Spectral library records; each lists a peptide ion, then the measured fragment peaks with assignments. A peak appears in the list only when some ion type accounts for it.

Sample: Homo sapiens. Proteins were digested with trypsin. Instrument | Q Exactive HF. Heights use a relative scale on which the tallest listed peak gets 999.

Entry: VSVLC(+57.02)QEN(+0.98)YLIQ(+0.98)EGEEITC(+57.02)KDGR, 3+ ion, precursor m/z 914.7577
232.14 389 y2
268.17 999 b3-18
286.18 340 b3
736.34 365 y6
849.42 239 y7
906.43 195 y15^2+
963.94 214 y16^2+
978.46 221 y8
1028.46 260 y17^2+
1083.98 218 y18-17^2+
1092.49 321 y18^2+
1164.52 646 y10
1172.51 814 y19^2+
1229.04 464 y20^2+
1293.58 358 y11
1322.12 128 y22^2+
1422.62 649 y12
1535.70 312 y13
1648.78 210 y14
Chance of being right: 0.98